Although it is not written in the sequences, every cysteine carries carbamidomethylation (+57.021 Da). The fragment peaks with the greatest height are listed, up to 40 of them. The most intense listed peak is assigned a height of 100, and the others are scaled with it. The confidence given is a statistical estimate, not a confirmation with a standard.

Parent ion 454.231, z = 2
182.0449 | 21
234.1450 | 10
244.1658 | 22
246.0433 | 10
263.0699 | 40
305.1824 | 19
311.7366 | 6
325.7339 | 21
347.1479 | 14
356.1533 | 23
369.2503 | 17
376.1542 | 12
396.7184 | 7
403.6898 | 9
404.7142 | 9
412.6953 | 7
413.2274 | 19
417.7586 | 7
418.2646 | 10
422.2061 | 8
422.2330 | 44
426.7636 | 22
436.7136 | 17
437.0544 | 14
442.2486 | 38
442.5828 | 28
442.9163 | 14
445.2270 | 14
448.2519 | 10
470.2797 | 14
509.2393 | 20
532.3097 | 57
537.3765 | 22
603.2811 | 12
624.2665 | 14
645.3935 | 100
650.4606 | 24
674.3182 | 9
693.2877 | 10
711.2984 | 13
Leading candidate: DM(ox)INIASK
Assignment confidence: 99%
Alternative assignments: none
PTMs: oxidation on M2; Calculated monoisotopic mass: 906.4481 Da; Bond coverage: 6 of 7; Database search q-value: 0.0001; Organism: Staphylococcus aureus; Measured neutral mass: 906.447 Da; Stretches of unproven order: S7-K8
Peak assignments:
234.15 → y2
305.18 → y3
418.26 → y4
532.31 → y5
645.39 → y6
396.72 → y7^2
263.07 → b2
376.15 → b3
603.28 → b5
674.32 → b6
422.23 → prec-CH4SO^2
445.23 → prec-H2O^2

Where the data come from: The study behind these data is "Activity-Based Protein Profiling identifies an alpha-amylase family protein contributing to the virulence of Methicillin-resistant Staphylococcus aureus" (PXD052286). The sample under study is from Staphylococcus aureus. The sample: strain: USA300 JE2; material: cells; medium: tryptic soy agar with 100 mM MgCl2; time: 24 h growth; extract: streptavidin enrichment of probe-labelled proteins. Digestion: trypsin. MS/MS on LTQ Orbitrap, fragmentation by CID.